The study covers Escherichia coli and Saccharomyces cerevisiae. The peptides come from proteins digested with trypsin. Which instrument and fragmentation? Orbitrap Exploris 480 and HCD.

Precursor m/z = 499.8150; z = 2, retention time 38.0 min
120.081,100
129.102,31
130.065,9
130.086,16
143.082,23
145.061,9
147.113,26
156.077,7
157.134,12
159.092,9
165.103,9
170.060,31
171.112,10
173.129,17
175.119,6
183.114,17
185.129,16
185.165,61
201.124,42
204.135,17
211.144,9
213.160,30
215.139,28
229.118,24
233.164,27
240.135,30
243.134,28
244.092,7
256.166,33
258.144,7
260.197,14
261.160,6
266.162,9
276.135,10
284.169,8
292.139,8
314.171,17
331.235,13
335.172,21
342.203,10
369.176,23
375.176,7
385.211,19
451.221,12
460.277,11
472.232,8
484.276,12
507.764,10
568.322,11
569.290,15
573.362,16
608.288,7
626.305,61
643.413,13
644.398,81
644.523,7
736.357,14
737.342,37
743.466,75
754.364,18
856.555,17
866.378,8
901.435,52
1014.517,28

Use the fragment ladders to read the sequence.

Precursor m/z = 499.8150, charge = 2+, neutral mass = 997.615 Da.

y series, reading in from the C-terminus, initial value water plus a proton (19.018):
y1 147.113: +128.095 = K
y2 260.197: +113.084 = L/I
y3 331.235: +71.038 = A
y4 460.277: +129.042 = E
y5 573.362: +113.085 = L/I
y6 644.398: +71.036 = A
y7 743.466: +99.068 = V
y8 856.555: +113.089 = L/I
Interval from the last y ion to the full peptide (MH+): 142.07 = maybe A + A

b series, read from the N-terminus, beginning at a proton (1.007):
b2 143.082: +142.075 = maybe A + A
b3 256.166: +113.084 = L/I

These steps get as far as [142.075]LVALEALK, leaving the gaps open. L stands for leucine or isoleucine, which have the same mass.

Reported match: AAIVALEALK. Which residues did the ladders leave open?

142.075 Da is AA, whose residues add up to 142.074.
The whole peptide comes to 997.617 Da, against 997.615 measured.

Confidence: very high, 99%
Peak annotations:
147.113 → y1
260.197 → y2
331.235 → y3
460.277 → y4
573.362 → y5
644.398 → y6
743.466 → y7
856.555 → y8
143.082 → b2
256.166 → b3
129.102 → y1-H2O
130.086 → y1-NH3
314.171 → internal ALE
385.211 → internal ALEA